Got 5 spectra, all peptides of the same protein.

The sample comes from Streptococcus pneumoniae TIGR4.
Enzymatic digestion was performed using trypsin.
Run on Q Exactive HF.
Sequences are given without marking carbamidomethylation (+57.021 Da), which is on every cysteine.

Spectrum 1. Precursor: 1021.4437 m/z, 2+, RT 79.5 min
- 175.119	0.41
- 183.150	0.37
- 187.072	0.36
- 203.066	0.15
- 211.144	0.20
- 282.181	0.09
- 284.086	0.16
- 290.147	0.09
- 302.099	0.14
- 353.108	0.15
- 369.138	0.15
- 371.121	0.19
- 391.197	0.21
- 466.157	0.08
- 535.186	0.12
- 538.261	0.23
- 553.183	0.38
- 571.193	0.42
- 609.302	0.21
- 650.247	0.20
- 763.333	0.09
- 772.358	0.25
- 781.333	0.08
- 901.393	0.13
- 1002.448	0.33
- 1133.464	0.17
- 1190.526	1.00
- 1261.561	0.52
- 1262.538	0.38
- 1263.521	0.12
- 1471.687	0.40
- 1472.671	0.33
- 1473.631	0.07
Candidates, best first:
  (pyro)-QAGEDSPLAGMTEYAFTDR (prob. 99%)
Ions assigned: y10+ = 1190.526, y11+ = 1261.561, b6+ = 571.193, y1+ = 175.119, y13+ = 1471.687, b6-H2O+ = 553.183, PL-CO internal = 183.150, GE internal = 187.072, y8+ = 1002.448, y6+ = 772.358, y4+ = 538.261, y5+ = 609.302, y3+ = 391.197, PL internal = 211.144, b7-H2O+ = 650.247, GED-H2O internal = 284.086, DS internal = 203.066, b4+ = 369.138, GED internal = 302.099, y7+ = 901.393, PLA internal = 282.181, y2+ = 290.147, b8-H2O+ = 763.333, b8+ = 781.333, b5-H2O+ = 466.157

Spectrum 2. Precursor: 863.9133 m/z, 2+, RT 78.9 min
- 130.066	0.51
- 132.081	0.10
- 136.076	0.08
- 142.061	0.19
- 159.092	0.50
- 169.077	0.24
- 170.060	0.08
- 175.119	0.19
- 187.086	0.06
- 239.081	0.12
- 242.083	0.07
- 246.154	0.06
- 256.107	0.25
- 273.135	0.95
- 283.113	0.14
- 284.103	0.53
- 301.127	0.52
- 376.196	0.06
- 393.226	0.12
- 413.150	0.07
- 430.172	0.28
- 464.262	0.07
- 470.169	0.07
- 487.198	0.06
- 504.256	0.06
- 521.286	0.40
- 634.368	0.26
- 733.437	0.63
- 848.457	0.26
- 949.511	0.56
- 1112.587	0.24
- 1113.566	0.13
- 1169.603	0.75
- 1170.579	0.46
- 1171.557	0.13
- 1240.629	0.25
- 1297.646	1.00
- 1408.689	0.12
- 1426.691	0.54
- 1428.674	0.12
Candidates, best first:
  NWEGAGYTDVIGAFAR (prob. 99%)
Ions assigned: y13+ = 1297.646, a2+ = 273.135, y11+ = 1169.603, y7+ = 733.437, y9+ = 949.511, y14+ = 1426.691, b2-NH3+ = 284.103, b2+ = 301.127, W immonium = 159.092, y5+ = 521.286, b3+ = 430.172, y6+ = 634.368, y8+ = 848.457, y12+ = 1240.629, y10+ = 1112.587, y1+ = 175.119, b2-H2O+ = 283.113, y14-H2O+ = 1408.689, y3+ = 393.226, Y immonium = 136.076, b4-NH3+ = 470.169, b3-NH3+ = 413.150, y4+ = 464.262, y3-NH3+ = 376.196, b4+ = 487.198, y5-NH3+ = 504.256, y2+ = 246.154

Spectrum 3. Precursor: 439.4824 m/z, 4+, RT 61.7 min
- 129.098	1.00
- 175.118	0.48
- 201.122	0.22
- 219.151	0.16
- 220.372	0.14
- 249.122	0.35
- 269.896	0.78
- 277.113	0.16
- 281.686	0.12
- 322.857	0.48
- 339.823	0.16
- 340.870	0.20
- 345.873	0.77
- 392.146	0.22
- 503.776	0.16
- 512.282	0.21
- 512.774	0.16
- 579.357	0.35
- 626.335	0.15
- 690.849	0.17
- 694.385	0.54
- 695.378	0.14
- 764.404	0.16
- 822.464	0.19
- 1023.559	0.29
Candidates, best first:
  AGVFEDLSNKDYLKR (prob. 99%)
Ions assigned: y5+ = 694.385, y1+ = 175.118, y4+ = 579.357, y8+ = 1023.559, FED internal = 392.146, y8++ = 512.282, y11++ = 690.849, y8-NH3++ = 503.776, y12++ = 764.404, y10++ = 626.335

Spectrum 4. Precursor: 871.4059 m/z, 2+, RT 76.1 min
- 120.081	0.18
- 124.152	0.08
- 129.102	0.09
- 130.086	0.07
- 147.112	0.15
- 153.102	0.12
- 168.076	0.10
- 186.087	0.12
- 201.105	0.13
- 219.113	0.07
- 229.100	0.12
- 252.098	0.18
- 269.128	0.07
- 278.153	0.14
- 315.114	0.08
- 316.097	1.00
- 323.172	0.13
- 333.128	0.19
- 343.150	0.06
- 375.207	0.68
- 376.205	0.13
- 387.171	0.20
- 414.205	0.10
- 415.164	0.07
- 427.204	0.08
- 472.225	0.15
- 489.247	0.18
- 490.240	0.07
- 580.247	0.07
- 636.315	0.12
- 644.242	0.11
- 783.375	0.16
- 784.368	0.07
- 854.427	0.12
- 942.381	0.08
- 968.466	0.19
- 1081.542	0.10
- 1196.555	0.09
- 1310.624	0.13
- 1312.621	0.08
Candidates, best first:
  QGM(ox)VNDLNAFFNPMK (prob. 99%)
Ions assigned: b3-NH3+ = 316.097, y3+ = 375.207, y8+ = 968.466, b3+ = 333.128, F immonium = 120.081, y4+ = 489.247, y6+ = 783.375, y4-NH3+ = 472.225, y1+ = 147.112, y2+ = 278.153, y11+ = 1310.624, PM-CO internal = 201.105, PM internal = 229.100, b2+ = 186.087, y5+ = 636.315, y7+ = 854.427, b6-NH3+ = 644.242, y9+ = 1081.542, b2-H2O+ = 168.076, y1-H2O+ = 129.102, y10+ = 1196.555, b3-H2O+ = 315.114, b9-NH3+ = 942.381, b4-NH3+ = 415.164, AF internal = 219.113, y1-NH3+ = 130.086

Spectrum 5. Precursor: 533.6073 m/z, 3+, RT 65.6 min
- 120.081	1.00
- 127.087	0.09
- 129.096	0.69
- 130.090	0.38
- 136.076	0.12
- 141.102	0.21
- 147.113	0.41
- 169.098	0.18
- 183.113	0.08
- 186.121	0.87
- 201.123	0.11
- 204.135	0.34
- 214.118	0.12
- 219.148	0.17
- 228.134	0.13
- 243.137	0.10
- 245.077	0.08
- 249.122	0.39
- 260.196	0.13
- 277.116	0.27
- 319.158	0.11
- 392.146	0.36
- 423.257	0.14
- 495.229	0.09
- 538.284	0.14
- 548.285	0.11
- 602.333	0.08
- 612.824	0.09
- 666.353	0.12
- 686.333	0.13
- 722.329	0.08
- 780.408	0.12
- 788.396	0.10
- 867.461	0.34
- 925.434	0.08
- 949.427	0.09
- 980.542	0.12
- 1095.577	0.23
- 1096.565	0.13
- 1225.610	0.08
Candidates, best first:
  AGVFEDLSNKDYLK (prob. 99%)
Ions assigned: F immonium = 120.081, y1+ = 147.113, FED internal = 392.146, y7+ = 867.461, y9+ = 1095.577, y4+ = 538.284, y3+ = 423.257, b3+ = 228.134, y11++ = 686.333, y2+ = 260.196, y8+ = 980.542, Y immonium = 136.076, y9++ = 548.285

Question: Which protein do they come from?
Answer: Sugar ABC transporter, sugar-binding protein (rafE, A0A0H2URJ7).

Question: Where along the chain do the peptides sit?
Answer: AGVFEDLSNKDYLK (105-118), AGVFEDLSNKDYLKR (105-119), NWEGAGYTDVIGAFAR (248-263), QAGEDSPLAGMTEYAFTDR (354-372), QGMVNDLNAFFNPMK (401-415).

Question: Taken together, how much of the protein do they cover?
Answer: 65 of its 419 residues (16%).